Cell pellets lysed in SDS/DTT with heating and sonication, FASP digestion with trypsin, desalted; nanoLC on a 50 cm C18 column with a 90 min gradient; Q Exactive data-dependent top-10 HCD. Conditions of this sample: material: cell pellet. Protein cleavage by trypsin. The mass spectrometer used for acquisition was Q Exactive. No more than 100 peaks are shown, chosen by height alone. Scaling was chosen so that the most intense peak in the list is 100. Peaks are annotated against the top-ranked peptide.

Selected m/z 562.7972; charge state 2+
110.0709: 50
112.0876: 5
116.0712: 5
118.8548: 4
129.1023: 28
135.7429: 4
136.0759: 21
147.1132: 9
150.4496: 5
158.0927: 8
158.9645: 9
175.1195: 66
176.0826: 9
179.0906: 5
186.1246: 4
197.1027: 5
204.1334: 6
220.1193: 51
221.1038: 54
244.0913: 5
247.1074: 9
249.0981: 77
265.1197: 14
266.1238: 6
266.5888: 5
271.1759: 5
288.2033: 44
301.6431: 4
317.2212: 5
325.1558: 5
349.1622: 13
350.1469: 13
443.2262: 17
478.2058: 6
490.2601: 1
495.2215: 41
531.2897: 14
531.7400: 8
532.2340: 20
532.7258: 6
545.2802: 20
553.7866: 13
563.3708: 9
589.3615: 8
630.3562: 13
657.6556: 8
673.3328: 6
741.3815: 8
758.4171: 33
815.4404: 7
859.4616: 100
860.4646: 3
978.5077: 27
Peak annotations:
mz,ion
175.1195,y1
288.2033,y2
531.2897,y4
630.3562,y5
758.4171,y6
859.4616,y7
158.0927,y1-NH3
271.1759,y2-NH3
741.3815,y6-NH3
978.5077,y8-H2O
249.0981,b2-NH3
349.1622,b3-H2O
350.1469,b3-NH3
478.2058,b4-NH3
553.7866,precursor-H2O(2+)
244.0913,int(NE)
443.2262,int(TQVN)
110.0709,Imm-H
112.0876,Imm-R-NH3
860.4646,y7 iso1
Interpretation: QHTQVNELR
Confidence in the match: 99%
PTMs: none
Elemental formula: C46H77N17O16
Intensity explained: 56%
Bonds covered: 6 of 8
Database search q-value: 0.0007
Protein match: MBL fold metallo-hydrolase (FUT82_13275, A0A0B7GRV1)
Protein positions: 302-310
Residues whose order the peaks leave open: Q1-H2, N6-E7